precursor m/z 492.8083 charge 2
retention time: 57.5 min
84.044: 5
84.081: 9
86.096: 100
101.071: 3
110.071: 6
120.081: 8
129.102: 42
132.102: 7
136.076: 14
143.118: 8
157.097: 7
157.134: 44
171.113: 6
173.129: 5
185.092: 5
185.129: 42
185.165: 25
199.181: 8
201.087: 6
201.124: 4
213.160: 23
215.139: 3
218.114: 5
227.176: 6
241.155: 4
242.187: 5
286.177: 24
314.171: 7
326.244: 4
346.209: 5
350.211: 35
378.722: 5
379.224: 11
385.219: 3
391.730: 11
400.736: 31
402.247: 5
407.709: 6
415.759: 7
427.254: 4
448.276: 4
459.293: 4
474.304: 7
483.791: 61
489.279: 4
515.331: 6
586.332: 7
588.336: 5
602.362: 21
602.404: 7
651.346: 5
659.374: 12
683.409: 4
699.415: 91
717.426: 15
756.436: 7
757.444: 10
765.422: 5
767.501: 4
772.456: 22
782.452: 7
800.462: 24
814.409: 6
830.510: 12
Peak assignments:
y2 +QA	218.114
y3 +K	346.209
y4 +L	459.293
y5 +E	588.336
y6 +A	659.374
y7 +L	772.456
b2 +VL	213.160
b3 +L	326.244
b7	767.501
y2-NH3	201.087
a2	185.165
internal LAE	314.171
internal LLAE	427.254
imm E-H2O	84.044
imm K-NH3	84.081
imm L/I	86.096
imm Q	101.071
Proposed sequence: VLLAELKQA
Probability correct: 99%
Chemical formula: C45H81N11O13
Calculated monoisotopic mass: 983.6015 Da
Mass error: +0.5 ppm
Intensity explained: 27%
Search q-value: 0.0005
Order taken from the database: V1-L2, Q8-A9

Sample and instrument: The sample derives from Homo sapiens. Conditions of this sample: run type: fraction series; strain: SK-N-MC expressing HLA-A*02:01; material: cells; health: Ewing sarcoma; treatment: interferon gamma; dose: 100 IU/mL; time: 24 h; extract: HLA class I peptides (bb7.2 immunoprecipitation); fraction: 10. The samples were not digested with a protease. Which instrument and fragmentation? Orbitrap Fusion and HCD.